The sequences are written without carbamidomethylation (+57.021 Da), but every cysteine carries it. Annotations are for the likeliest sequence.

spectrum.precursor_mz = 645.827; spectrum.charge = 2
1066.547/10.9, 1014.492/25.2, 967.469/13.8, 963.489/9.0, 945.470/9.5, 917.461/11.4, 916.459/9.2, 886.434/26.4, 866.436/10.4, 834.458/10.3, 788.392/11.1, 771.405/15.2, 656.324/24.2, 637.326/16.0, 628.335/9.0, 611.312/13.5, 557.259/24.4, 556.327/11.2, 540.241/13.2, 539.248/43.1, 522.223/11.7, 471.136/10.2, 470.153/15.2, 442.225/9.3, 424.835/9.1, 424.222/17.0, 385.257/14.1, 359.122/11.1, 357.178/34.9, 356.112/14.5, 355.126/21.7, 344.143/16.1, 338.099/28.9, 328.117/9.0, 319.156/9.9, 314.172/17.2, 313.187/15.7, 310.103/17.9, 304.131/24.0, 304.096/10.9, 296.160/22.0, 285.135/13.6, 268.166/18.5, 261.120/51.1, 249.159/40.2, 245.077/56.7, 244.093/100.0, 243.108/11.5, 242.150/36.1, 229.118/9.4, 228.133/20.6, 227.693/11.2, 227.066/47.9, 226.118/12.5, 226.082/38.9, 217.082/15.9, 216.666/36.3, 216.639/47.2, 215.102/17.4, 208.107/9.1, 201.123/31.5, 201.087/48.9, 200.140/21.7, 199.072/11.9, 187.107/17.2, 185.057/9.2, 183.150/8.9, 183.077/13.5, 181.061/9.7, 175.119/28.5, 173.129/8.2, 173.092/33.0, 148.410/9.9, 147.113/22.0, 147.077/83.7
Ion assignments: y1+ +R at 175.119, y3+ +PL at 385.257, y5+ +GN at 556.327, y7+ +SQ at 771.405, y8+ +D at 886.434, y9+ +Q at 1014.492, a2+ at 249.159
First choice: YLQDSQGNPLR - 90%
Theoretical neutral mass: 1289.6364 Da
Intensity explained: 10%
Cleavages seen: 6 of 10
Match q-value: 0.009
Source protein: Fibronectin type III domain-containing protein 1 (FNDC1, E1BI51)
Location: 1390-1400
Observed mass: 1289.639 Da
Order not shown by the fragments: Y1-L2, S5-Q6, G7-N8, P9-L10
Probably mixed in: EALQDVEDENQ, 2+, precursor 645.28. Ions: y1+ at 147.077, b2+ at 201.087, y2+ at 261.120, b3+ at 314.172, b4+ at 442.225, b5+ at 557.259, b6+ at 656.324

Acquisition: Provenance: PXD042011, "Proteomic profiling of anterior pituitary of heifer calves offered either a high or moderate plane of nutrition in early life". The analysed material came from Bos taurus. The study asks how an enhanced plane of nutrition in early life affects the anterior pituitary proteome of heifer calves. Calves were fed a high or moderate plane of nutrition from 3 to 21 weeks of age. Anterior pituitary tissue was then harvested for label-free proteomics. Sample conditions: material: anterior pituitary; time: 21 weeks of age. Digestion enzyme: trypsin. Fragmentation: HCD; instrument: Q Exactive HF.